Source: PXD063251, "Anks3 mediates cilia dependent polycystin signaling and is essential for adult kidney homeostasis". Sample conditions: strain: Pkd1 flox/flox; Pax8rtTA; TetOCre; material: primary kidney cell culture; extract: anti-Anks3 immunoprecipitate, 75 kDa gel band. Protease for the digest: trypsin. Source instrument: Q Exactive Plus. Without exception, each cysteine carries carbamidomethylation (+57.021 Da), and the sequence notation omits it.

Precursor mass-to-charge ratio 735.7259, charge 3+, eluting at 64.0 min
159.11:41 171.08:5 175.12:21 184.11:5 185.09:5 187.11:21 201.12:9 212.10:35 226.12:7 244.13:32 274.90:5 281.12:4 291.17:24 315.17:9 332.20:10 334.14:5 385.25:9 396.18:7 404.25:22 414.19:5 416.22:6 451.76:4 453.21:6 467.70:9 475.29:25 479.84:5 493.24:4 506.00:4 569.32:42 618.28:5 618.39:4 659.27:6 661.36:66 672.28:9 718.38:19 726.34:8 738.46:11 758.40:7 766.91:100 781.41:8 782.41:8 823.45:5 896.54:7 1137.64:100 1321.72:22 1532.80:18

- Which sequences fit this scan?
  SVGASTGIPNPSPGSSAPQKPLR [0.99]

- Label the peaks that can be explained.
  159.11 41 a2
171.08 5 unknown
175.12 21 y1
184.11 5 internal PN-CO
185.09 5 internal PS
187.11 21 b2
201.12 9 unknown
212.10 35 internal PN
226.12 7 b3-H2O
244.13 32 b3
274.90 5 unknown
281.12 4 unknown
291.17 24 unknown
315.17 9 b4
332.20 10 unknown
334.14 5 unknown
385.25 9 y3
396.18 7 unknown
404.25 22 unknown
414.19 5 unknown
416.22 6 unknown
451.76 4 unknown
453.21 6 unknown
467.70 9 unknown
475.29 25 unknown
479.84 5 unknown
493.24 4 internal PNPSP
506.00 4 unknown
569.32 42 y11^2
618.28 5 unknown
618.39 4 unknown
659.27 6 unknown
661.36 66 y13^2
672.28 9 unknown
718.38 19 y14^2
726.34 8 unknown
738.46 11 y6
758.40 7 y15-NH3^2
766.91 100 y15^2
781.41 8 unknown
782.41 8 unknown
823.45 5 y16^2
896.54 7 y8
1137.64 100 y11
1321.72 22 y13
1532.80 18 y15

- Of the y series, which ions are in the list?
  y1, y3, y6, y8, y11, y13, y14, y15 and y16.